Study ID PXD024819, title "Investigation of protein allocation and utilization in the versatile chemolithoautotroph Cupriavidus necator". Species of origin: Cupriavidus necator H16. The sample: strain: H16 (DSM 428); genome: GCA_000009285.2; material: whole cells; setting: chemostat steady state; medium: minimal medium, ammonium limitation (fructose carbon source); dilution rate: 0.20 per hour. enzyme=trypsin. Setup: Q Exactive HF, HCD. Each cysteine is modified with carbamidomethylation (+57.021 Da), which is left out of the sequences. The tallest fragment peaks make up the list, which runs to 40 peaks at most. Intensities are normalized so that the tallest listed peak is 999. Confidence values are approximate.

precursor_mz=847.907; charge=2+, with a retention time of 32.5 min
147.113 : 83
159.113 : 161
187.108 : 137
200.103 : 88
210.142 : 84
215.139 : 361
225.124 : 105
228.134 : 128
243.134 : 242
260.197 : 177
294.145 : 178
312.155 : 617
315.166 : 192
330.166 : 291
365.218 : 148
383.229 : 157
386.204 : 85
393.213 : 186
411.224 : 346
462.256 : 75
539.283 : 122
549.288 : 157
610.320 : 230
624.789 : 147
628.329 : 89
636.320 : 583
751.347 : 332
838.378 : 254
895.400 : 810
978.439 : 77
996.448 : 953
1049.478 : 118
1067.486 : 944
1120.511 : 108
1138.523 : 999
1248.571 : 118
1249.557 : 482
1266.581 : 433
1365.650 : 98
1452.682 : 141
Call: ELSVQAATGSN(deam)SSSDLK
Chance of being right: 99%
Modified residues: deamidation on N11
Bonds covered: 14 of 16
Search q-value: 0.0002
Fragment ions: y_1 147.11, int(SV-CO) 159.11, int(SV) 187.11, int(QA) 200.10, a_2 215.14, b_2-H2O 225.12, int(VQ) 228.13, b_2 243.13, y_2 260.20, b_3-H2O 312.16, int(SVQ) 315.17, b_3 330.17, int(SVQA) 386.20, b_4-H2O 411.22, y_4 462.26, b_5-H2O 539.28, y_5 549.29, b_6-H2O 610.32, y_13-H2O++ 624.79, b_6 628.33, y_6 636.32, y_7 751.35, y_8 838.38, y_9 895.40, y_10-H2O 978.44, y_10 996.45, y_11-H2O 1049.48, y_11 1067.49, y_12-H2O 1120.51, y_12 1138.52, y_13-H2O 1248.57, y_13-NH3 1249.56, y_13 1266.58, y_14 1365.65, y_15 1452.68